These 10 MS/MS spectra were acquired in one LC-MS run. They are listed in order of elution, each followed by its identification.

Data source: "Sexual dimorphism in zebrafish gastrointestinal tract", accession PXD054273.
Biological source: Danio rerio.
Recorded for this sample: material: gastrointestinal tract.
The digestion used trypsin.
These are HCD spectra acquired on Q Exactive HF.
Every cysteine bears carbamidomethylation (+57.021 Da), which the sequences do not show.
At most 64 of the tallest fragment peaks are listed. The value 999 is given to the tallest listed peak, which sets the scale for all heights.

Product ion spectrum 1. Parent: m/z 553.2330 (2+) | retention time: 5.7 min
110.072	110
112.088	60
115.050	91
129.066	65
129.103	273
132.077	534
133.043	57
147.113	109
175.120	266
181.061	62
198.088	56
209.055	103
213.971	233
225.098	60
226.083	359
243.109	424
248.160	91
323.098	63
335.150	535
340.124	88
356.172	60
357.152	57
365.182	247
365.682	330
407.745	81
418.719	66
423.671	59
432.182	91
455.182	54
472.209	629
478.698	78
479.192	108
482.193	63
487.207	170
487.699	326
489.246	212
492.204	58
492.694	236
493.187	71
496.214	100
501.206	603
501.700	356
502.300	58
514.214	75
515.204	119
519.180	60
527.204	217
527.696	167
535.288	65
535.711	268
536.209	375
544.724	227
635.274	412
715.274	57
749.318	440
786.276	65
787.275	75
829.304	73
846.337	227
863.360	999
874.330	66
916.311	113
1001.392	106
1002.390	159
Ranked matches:
#1 NQNNYHCR - confident
Formula: C43H64N18O15S | Calculated monoisotopic mass: 1104.4519 Da | Residues the ladder does not order: none
Interpreted peaks:
imm(H) 110.072
imm(R-NH3) 112.088
imm(C(cam)) 133.043
y1 175.120
b2-H2O 225.098
b2-NH3 226.083
b2 243.109
y2 335.150
b3-NH3 340.124
b3 357.152
y6-NH3++ 423.671
y6++ 432.182
y3-NH3 455.182
y3 472.209
y7-NH3++ 487.699
y7++ 496.214
precursor-NH3++ 544.724
y4 635.274
y5 749.318
y6-NH3 846.337
y6 863.360

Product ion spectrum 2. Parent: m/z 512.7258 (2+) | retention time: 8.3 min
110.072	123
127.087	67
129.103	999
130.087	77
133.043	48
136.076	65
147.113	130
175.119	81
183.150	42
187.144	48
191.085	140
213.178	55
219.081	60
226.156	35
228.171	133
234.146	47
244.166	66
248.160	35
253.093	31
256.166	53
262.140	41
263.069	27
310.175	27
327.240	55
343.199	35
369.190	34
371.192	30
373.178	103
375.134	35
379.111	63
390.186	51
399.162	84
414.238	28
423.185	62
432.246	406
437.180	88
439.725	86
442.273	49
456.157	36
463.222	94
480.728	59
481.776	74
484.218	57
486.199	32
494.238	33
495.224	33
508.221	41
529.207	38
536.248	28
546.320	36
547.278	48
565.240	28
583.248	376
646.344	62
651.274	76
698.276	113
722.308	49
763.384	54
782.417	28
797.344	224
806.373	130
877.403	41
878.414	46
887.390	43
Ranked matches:
#1 M(ox)ACVDPSTK - confident
Formula: C40H69N11O16S2 | Calculated monoisotopic mass: 1023.4365 Da | Residues the ladder does not order: P6-S7
Interpreted peaks:
y1-H2O 129.103
y1-NH3 130.087
imm(C(cam)) 133.043
y1 147.113
a2 191.085
b2 219.081
y2 248.160
internal CVD 375.134
b3 379.111
y4-H2O 414.238
y4 432.246
precursor-CH4SO++ 480.728
b5-CH4SO 529.207
y5 547.278
y6 646.344
y7 806.373
y8 877.403
y8 isotope 878.414

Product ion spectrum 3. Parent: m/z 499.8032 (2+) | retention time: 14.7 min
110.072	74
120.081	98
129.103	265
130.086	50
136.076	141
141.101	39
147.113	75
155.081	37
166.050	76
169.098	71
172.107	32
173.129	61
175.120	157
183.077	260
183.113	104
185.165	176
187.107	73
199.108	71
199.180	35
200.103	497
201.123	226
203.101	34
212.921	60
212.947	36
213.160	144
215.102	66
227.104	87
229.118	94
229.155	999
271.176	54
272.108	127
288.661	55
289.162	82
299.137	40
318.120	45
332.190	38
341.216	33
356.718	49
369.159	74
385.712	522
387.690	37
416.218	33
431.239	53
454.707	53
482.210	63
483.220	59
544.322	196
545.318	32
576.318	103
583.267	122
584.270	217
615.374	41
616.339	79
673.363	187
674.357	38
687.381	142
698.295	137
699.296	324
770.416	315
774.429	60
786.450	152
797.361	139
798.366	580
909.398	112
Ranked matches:
#1 VLVAGQVGAGK - probable
Formula: C44H79N13O13 | Calculated monoisotopic mass: 997.5920 Da | Residues the ladder does not order: V1-L2, G5-V7, G8-G10
Interpreted peaks:
y1-H2O 129.103
y1-NH3 130.086
y1 147.113
a2 185.165
y2-NH3 187.107
b2 213.160
y4 332.190
y7 616.339
y8 687.381
y9 786.450
Likely interfering peptide: LDPELQQR/2 at m/z 499.77, with y1 175.120, b2 229.118, y3 431.239, y4 544.322, y5 673.363, y6 770.416

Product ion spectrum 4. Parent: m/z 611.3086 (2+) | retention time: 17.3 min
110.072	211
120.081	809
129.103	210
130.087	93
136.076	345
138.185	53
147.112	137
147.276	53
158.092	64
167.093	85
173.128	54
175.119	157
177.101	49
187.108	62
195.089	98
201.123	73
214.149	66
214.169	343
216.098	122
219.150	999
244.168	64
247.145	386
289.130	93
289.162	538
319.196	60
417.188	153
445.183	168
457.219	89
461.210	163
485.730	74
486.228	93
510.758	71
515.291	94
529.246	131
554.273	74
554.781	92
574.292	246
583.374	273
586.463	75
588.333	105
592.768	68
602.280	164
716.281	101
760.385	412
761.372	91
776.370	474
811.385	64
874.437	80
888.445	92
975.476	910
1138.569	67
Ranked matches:
#1 FVSQGDEQALK - confident
Formula: C53H84N14O19 | Calculated monoisotopic mass: 1220.6037 Da | Residues the ladder does not order: F1-V2, G5-D6, E7-L10
Interpreted peaks:
imm(F) 120.081
y1-H2O 129.103
y1-NH3 130.087
y1 147.112
internal VS 187.108
internal SQ 216.098
a2 219.150
b2 247.145
y5 588.333
y7 760.385
y8 888.445
y9 975.476

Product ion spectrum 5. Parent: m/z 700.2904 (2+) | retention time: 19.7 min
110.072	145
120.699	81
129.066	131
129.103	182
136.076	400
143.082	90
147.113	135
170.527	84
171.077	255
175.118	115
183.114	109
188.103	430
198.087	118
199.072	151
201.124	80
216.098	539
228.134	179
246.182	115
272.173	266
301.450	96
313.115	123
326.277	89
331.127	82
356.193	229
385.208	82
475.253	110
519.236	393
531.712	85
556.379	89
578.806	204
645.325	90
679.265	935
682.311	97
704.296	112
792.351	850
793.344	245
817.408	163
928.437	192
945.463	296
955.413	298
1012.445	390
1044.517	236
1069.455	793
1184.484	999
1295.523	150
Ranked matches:
#1 NTDGGYLCSCPR - confident
Formula: C55H86N18O21S2 | Calculated monoisotopic mass: 1398.5656 Da | Residues the ladder does not order: N1-T2, S9-C10
Interpreted peaks:
imm(Y) 136.076
y1 175.118
a2 188.103
b2-H2O 198.087
b2-NH3 199.072
b2 216.098
y2 272.173
b3-H2O 313.115
b3 331.127
y4 519.236
y5 679.265
b7-NH3 704.296
y6 792.351
y7 955.413
y8 1012.445
y9 1069.455
y10 1184.484

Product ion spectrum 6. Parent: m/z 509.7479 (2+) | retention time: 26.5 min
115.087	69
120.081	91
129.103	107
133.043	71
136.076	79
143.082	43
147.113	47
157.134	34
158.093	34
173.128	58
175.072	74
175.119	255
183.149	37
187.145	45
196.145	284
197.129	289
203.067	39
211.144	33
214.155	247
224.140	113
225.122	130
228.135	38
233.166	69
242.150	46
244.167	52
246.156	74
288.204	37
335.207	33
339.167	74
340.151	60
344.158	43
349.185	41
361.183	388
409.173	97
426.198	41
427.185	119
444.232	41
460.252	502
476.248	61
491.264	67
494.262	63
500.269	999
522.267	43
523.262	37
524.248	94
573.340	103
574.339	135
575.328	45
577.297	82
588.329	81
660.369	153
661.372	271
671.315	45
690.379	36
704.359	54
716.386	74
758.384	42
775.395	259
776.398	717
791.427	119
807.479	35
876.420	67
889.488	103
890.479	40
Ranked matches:
#1 AACQWNIR - probable
Formula: C43H67N15O12S | Calculated monoisotopic mass: 1017.4814 Da | Residues the ladder does not order: W5-N6
Interpreted peaks:
a2 115.087
imm(C(cam)) 133.043
b2 143.082
y1-NH3 158.093
y1 175.119
y2 288.204
y4 588.329
y5 716.386
y6 876.420

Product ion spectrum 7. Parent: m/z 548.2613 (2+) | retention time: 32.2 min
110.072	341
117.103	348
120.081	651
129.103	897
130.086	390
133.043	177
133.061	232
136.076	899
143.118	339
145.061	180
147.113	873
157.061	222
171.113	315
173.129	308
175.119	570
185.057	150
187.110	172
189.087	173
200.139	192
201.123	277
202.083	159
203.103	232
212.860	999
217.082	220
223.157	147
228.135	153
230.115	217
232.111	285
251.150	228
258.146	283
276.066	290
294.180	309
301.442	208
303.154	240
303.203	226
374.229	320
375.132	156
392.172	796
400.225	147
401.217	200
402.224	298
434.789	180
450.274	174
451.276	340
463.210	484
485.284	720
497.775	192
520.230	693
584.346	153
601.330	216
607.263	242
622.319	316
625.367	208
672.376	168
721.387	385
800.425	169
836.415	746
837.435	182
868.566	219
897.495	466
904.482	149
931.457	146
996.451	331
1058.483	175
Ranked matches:
#1 VCDVGDGVFK - confident
Formula: C47H74N12O16S | Calculated monoisotopic mass: 1094.5066 Da | Residues the ladder does not order: G5-D6, G7-V8
Interpreted peaks:
imm(F) 120.081
y1-H2O 129.103
y1-NH3 130.086
imm(C(cam)) 133.043
y1 147.113
a2 232.111
y2 294.180
y6-NH3++ 303.154
b3 375.132
y4 450.274
y6 622.319
y7 721.387
y8 836.415
y9 996.451

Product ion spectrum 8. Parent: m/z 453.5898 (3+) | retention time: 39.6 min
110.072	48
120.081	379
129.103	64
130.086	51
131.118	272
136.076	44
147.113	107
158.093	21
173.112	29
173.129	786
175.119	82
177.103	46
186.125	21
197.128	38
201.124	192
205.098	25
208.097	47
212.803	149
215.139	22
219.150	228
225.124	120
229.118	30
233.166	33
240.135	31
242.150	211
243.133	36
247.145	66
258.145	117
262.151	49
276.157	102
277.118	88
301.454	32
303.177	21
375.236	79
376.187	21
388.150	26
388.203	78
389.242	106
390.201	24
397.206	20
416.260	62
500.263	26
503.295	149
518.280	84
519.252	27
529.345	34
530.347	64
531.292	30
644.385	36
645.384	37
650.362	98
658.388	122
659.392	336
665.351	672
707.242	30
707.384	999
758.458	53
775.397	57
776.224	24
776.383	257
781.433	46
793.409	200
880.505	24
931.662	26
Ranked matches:
#1 VELHVHLDGAIR - probable
Formula: C60H99N19O17 | Calculated monoisotopic mass: 1357.7466 Da | Residues the ladder does not order: V1-E2, L3-H4, G9-I11
Interpreted peaks:
imm(H) 110.072
y1-NH3 158.093
y1 175.119
a2 201.124
b2 229.118
b4++ 240.135
y4 416.260
y5 531.292
y6 644.385
y7 781.433
y8 880.505

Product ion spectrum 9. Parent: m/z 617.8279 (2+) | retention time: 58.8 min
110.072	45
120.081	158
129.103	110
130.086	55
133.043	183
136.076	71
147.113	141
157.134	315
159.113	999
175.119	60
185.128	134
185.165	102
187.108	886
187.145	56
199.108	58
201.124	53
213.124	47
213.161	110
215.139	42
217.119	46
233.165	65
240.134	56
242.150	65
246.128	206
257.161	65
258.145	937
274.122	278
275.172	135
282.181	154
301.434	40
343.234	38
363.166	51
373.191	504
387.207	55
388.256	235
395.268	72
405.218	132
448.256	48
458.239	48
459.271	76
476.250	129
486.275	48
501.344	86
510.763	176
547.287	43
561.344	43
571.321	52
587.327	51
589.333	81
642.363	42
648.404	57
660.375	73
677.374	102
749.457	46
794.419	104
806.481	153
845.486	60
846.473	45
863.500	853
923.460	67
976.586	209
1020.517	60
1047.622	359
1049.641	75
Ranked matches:
#1 LTPEAANPFFK - probable
Formula: C59H87N13O16 | Calculated monoisotopic mass: 1233.6394 Da | Residues the ladder does not order: L1-T2, E4-P8
Interpreted peaks:
imm(F) 120.081
y1-H2O 129.103
y1-NH3 130.086
y1 147.113
a2 187.145
b2 215.139
y9++ 510.763
b8 794.419
y8 923.460
y9 1020.517
Likely interfering peptide: SVALGGTFIIQK/2 at m/z 617.36, with b2 187.108, b3 258.145, y2 275.172, y3 388.256, y6 749.457, y7 806.481, b9 846.473, y8 863.500, y9 976.586, y10 1047.622

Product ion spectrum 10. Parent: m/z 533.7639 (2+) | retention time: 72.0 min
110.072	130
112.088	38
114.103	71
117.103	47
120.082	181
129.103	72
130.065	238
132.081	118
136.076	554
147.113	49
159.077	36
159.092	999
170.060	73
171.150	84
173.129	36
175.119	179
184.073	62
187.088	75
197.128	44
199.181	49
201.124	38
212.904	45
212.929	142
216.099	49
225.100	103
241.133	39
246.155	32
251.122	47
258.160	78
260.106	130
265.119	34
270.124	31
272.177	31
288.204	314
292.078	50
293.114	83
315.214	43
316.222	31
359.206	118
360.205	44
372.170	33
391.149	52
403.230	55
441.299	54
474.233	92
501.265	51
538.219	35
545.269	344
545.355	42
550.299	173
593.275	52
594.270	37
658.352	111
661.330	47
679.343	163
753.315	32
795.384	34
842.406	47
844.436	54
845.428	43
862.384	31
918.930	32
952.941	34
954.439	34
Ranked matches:
#1 (pyro)-QLYEFDIR - confident
Formula: C50H71N11O15 | Calculated monoisotopic mass: 1065.5131 Da | Residues the ladder does not order: Q1-L2
Interpreted peaks:
imm(R-NH3) 112.088
imm(F) 120.082
imm(Y) 136.076
y1 175.119
a2 197.128
y2 288.204
y3 403.230
y4 550.299
y5-H2O 661.330
y5 679.343
y6 842.406